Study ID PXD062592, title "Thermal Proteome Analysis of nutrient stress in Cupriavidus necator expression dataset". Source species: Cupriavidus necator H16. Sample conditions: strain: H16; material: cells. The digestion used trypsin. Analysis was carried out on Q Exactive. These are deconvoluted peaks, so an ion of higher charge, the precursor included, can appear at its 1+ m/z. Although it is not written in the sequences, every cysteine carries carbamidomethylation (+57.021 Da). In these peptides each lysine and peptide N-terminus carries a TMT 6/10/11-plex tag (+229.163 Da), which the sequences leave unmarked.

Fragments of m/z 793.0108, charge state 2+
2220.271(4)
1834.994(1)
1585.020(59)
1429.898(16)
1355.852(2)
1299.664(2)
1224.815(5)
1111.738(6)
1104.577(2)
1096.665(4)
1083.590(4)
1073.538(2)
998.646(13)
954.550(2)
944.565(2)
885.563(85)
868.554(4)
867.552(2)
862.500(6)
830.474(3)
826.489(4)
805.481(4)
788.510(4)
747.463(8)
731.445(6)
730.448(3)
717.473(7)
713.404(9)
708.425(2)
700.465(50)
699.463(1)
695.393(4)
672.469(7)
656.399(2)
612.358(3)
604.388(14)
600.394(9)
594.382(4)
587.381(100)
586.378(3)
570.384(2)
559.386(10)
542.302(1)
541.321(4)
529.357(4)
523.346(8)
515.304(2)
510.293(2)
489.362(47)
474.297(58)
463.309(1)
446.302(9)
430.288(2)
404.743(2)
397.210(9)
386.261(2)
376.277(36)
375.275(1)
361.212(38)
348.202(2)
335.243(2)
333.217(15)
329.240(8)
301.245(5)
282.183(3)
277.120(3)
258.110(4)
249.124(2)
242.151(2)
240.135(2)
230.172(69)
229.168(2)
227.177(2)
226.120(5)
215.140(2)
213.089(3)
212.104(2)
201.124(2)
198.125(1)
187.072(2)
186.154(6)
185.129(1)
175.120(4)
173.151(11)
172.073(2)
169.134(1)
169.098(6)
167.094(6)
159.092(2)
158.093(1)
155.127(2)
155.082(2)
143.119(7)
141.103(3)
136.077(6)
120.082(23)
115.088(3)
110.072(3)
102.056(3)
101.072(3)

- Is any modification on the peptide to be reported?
  No, there is none to report.

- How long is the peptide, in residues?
  The peptide is 10 residues long.

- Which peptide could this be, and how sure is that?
  #1 MLLIPAIDLK - 0.99

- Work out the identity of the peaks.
  141.103 [int(PA-CO)], 169.098 [int(PA)], 185.129 [int(AI)], 227.177 [int(LL)], 230.172 [tag ion], 282.183 [int(IPA)], 333.217 [a1+], 361.212 [b1+], 376.277 [y1+], 397.210 [int(PAID)], 446.302 [a2+], 474.297 [b2+], 489.362 [y2+], 510.293 [int(PAIDL)], 559.386 [a3+], 586.378 [y3-H2O+], 587.381 [b3+], 604.388 [y3+], 672.469 [a4+], 699.463 [y4-H2O+], 700.465 [b4+], 717.473 [y4+], 788.510 [y5+], 867.552 [y6-H2O+], 868.554 [b6+], 885.563 [y6+], 998.646 [y7+], 1096.665 [b8+], 1111.738 [y8+], 1224.815 [y9+], 1585.020 [precursor+]

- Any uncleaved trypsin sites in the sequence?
  No missed sites.

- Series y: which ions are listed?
  y1, y2, y3, y4, y5, y6, y7, y8 and y9.

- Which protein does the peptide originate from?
  1-(5-phosphoribosyl)-5-[(5-phosphoribosylamino)methylideneamino] imidazole-4-carboxamide isomerase (hisA, Q0K692), residues 1 to 10.